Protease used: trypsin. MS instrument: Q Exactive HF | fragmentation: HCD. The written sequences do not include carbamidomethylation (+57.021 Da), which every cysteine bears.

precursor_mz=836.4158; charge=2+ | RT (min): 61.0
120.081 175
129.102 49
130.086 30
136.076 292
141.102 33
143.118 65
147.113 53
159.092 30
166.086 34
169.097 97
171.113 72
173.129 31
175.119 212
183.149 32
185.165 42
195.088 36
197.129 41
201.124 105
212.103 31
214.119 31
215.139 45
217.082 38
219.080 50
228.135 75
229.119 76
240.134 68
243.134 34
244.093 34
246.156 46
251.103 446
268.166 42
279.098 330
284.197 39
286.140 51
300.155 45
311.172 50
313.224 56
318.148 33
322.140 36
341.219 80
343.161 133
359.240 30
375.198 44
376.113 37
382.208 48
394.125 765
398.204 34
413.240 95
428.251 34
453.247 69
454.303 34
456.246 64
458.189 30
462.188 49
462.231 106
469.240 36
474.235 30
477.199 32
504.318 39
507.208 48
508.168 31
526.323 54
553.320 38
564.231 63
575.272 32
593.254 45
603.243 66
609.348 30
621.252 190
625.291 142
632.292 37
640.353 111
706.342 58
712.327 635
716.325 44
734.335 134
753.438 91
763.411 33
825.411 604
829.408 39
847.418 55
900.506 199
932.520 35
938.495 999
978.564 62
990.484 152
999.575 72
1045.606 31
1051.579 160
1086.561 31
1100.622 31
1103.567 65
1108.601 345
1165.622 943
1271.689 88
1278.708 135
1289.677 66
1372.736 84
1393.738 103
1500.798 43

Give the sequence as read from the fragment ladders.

Given a precursor m/z of 836.4158 and a charge of 2+, the neutral mass equals 1670.817 Da.

y series, read from the C-terminus, starting from water plus a proton (19.018):
y1 175.119: +156.101 = R
y3 375.198: +200.079 = possibly A + E (order not shown)
y4 462.231: +87.033 = S
y5 625.291: +163.060 = Y
y6 712.327: +87.036 = S
y7 825.411: +113.084 = L/I
y8 938.495: +113.084 = L/I
y9 1051.579: +113.084 = L/I
y10 1108.601: +57.022 = G
y11 1165.622: +57.021 = G
y12 1278.708: +113.086 = L/I
y13 1393.738: +115.030 = D
What is left from the last y ion to MH+: 278.09 = possibly D + Y, or M + M(+15.99) (order not shown)

With a proton (1.007) as the starting point, the b ladder from the N-terminus reads:
b2 279.098: +278.091 = possibly D + Y, or F + M, or M + M(+15.99) (order not shown)
b3 394.125: +115.027 = D
b4 507.208: +113.083 = L/I
b5 564.231: +57.023 = G
b6 621.252: +57.021 = G
b7 734.335: +113.083 = L/I
b8 847.418: +113.083 = L/I

Combined: {278.091}DLGGLLLSYS{200.079}R. These steps give only the mass of each gap. L is written for L/I.

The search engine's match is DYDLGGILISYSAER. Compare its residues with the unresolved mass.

- DY: calculated 278.090, observed 278.091
- AE: calculated 200.080, observed 200.079
Calculated mass 1670.815 Da; observed 1670.817 Da.

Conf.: confident
Ions assigned: 136.076: immonium Y, 173.129: internal IS-CO, 175.119: y1, 201.124: internal IS, 228.135: internal LGG, 229.119: internal DL, 251.103: a2, 279.098: b2, 286.140: internal DLG, 322.140: internal YSA, 341.219: internal LGGI, 343.161: internal DLGG, 375.198: y3, 376.113: b3-H2O, 394.125: b3, 462.231: y4, 507.208: b4, 564.231: b5, 593.254: a6, 603.243: b6-H2O, 621.252: b6, 625.291: y5, 706.342: a7, 712.327: y6, 716.325: b7-H2O, 734.335: b7, 825.411: y7, 829.408: b8-H2O, 847.418: b8, 938.495: y8, 1051.579: y9, 1108.601: y10, 1165.622: y11, 1278.708: y12, 1393.738: y13
Probable second peptide in the scan: LGIELPAVNAPAAAYVM[+15.9949]AAQTGNTVFLSGHIAR, charge 4, m/z 835.69; its peaks: 171.113: b2, 246.156: y2, 284.197: b3, 359.240: y3, 413.240: b4, 526.323: b5, 553.320: y5, 640.353: y6, 753.438: y7, 900.506: y8, 978.564: b10, 999.575: y9, 1100.622: y10, 1271.689: y12, 1372.736: y13, 1500.798: y14